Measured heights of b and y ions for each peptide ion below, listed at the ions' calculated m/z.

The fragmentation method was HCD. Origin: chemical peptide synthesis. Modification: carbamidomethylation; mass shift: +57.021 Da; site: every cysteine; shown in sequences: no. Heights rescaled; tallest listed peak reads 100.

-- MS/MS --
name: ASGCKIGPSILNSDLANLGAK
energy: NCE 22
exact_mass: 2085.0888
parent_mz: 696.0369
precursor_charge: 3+
mz           RA           label
--------------------------------------
147.113      3.0          y1+
159.076      8.0          b2+
218.150      4.0          y2+
275.171      11.0         y3+
376.129      7.0          b4+
388.255      4.0          y4+
429.711      8.0          b9++
444.743      2.0          y9++
486.253      41.0         b10++
501.764      13.0         y10++
502.298      16.0         y5+
504.223      6.0          b5+
542.795      39.0         b11++
558.306      22.0         y11++
573.336      37.0         y6+
599.816      27.0         b12++
614.848      4.0          y12++
617.308      18.0         b6+
643.332      24.0         b13++
674.329      9.0          b7+
686.420      29.0         y7+
700.846      21.0         b14++
706.891      6.0          y14++
735.402      11.0         y15++
757.388      9.0          b15++
791.944      2.0          y16++
792.906      5.0          b16++
801.446      40.0         y8+
849.928      3.0          b17++
855.991      3.0          y17++
858.414      20.0         b9+
888.479      61.0         y9+
906.470      4.0          b18++
936.006      3.0          y18++
964.517      17.0         y19++
970.499      1.0          b20++
971.498      61.0         b10+
1002.521     100.0        y10+
1008.033     1.0          y20++
1084.582     19.0         b11+
1115.605     20.0         y11+
1198.625     1.0          b12+

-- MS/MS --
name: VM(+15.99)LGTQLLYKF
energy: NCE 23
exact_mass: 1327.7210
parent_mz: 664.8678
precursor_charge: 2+
mz           RA           label
--------------------------------------
166.086      50.0         y1+
247.111      64.0         b2+
294.181      48.0         y2+
360.195      23.0         b3+
417.217      5.0          b4+
457.245      30.0         y3+
518.264      4.0          b5+
541.816      3.0          y9++
570.329      14.0         y4+
582.328      14.0         b10++
615.334      22.0         y10++
646.323      6.0          b6+
683.413      8.0          y5+
759.407      12.0         b7+
811.471      6.0          y6+
872.491      27.0         b8+
912.519      8.0          y7+
969.540      47.0         y8+
1035.554     35.0         b9+
1082.625     100.0        y9+
1229.660     4.0          y10+

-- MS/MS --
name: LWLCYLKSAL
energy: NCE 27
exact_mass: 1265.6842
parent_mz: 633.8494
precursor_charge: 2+
mz           RA           label
--------------------------------------
132.102      13.0         y1+
203.139      5.0          y2+
300.171      100.0        b2+
413.255      13.0         b3+
418.266      22.0         y4+
484.268      10.0         y8++
531.350      14.0         y5+
532.784      4.0          b8++
573.285      6.0          b4+
577.307      18.0         y9++
694.413      19.0         y6+
736.349      5.0          b5+
849.433      7.0          b6+
854.444      61.0         y7+
967.528      88.0         y8+
1064.560     6.0          b8+
1135.597     8.0          b9+
1153.607     9.0          y9+

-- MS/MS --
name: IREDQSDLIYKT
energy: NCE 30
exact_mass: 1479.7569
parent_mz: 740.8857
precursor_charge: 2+
mz           RA           label
--------------------------------------
120.066      2.0          y1+
248.160      35.0         y2+
411.224      24.0         y3+
422.693      10.0         b7++
479.235      9.0          b8++
514.262      12.0         b4+
524.308      4.0          y4+
535.777      3.0          b9++
617.309      2.0          b10++
637.392      6.0          y5+
642.321      2.0          b5+
681.357      4.0          b11++
729.353      2.0          b6+
844.380      40.0         b7+
957.464      49.0         b8+
967.509      2.0          y8+
1070.548     100.0        b9+
1211.579     1.0          y10+
1233.611     67.0         b10+

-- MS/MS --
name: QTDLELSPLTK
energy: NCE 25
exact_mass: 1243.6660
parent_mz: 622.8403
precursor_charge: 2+
mz           RA           label
--------------------------------------
147.113      22.0         y1+
230.114      20.0         b2+
248.160      15.0         y2+
345.140      9.0          b3+
361.245      2.0          y3+
394.232      16.0         y7++
450.774      5.0          y8++
458.225      6.0          b4+
458.297      45.0         y4+
545.329      75.0         y5+
558.811      1.0          y10++
587.267      7.0          b5+
658.413      100.0        y6+
700.351      4.0          b6+
787.383      3.0          b7+
787.456      84.0         y7+
900.540      12.0         y8+
1015.567     40.0         y9+
1116.615     8.0          y10+

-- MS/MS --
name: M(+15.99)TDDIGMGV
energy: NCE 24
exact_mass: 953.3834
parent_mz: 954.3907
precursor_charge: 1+
mz           RA           label
--------------------------------------
249.090      7.0          b2+
306.148      3.0          y3+
363.170      6.0          y4+
364.117      6.0          b3+
476.254      19.0         y5+
479.144      60.0         b4+
591.281      7.0          y6+
592.228      100.0        b5+
649.250      41.0         b6+
706.308      5.0          y7+
780.290      81.0         b7+
837.312      23.0         b8+

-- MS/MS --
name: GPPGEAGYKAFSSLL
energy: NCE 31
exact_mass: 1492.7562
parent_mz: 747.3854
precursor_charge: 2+
mz           RA           label
--------------------------------------
132.102      6.0          y1+
155.081      100.0        b2+
245.186      25.0         y2+
252.134      16.0         b3+
309.156      13.0         b4+
332.218      4.0          y3+
419.250      3.0          y4+
438.198      31.0         b5+
509.235      31.0         b6+
538.264      3.0          b11++
566.257      7.0          b7+
581.780      4.0          b12++
625.296      6.0          b13++
637.356      2.0          y6+
670.348      11.0         y13++
681.838      8.0          b14++
718.875      25.0         y14++
729.320      14.0         b8+
765.451      13.0         y7+
857.415      6.0          b9+
928.452      11.0         b10+
985.535      21.0         y9+
1056.572     22.0         y10+
1075.521     12.0         b11+
1162.553     10.0         b12+
1185.615     5.0          y11+
1242.636     17.0         y12+
1249.585     16.0         b13+
1339.689     98.0         y13+
1362.669     4.0          b14+

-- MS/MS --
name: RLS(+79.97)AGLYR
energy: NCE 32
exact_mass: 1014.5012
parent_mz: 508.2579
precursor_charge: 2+
mz           RA           label
--------------------------------------
175.119      93.0         y1+
270.192      37.0         b2+
338.182      14.0         y2+
451.266      100.0        y3+
565.249      7.0          b5+
579.325      78.0         y5+
678.333      20.0         b6+
746.323      9.0          y6+
841.397      7.0          b7+

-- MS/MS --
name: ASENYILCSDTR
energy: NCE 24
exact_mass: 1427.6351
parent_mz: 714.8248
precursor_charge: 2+
mz           RA           label
--------------------------------------
159.076      4.0          b2+
175.119      2.0          y1+
276.167      14.0         y2+
288.119      3.0          b3+
391.194      6.0          y3+
402.162      9.0          b4+
478.226      17.0         y4+
565.225      26.0         b5+
571.269      3.0          y9++
635.790      4.0          y10++
638.256      51.0         y5+
678.309      13.0         b6+
679.306      4.0          y11++
751.340      100.0        y6+
791.393      5.0          b7+
864.424      73.0         y7+
951.424      3.0          b8+
1027.488     22.0         y8+
1141.531     14.0         y9+
1153.483     1.0          b10+
1270.573     3.0          y10+

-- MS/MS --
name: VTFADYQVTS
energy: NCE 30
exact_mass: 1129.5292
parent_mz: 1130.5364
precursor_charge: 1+
mz           RA           label
--------------------------------------
201.123      49.0         b2+
348.192      38.0         b3+
419.229      39.0         b4+
434.225      22.0         y4+
534.256      100.0        b5+
697.319      56.0         b6+
825.378      79.0         b7+
924.446      26.0         b8+

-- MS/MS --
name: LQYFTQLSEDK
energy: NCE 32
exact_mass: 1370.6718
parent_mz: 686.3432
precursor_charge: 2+
mz           RA           label
--------------------------------------
147.113      5.0          y1+
242.150      87.0         b2+
262.140      14.0         y2+
391.182      5.0          y3+
405.213      11.0         b3+
478.214      31.0         y4+
591.298      23.0         y5+
653.329      5.0          b5+
719.357      11.0         y6+
820.405      42.0         y7+
967.473      45.0         y8+
1130.536     100.0        y9+
1258.595     2.0          y10+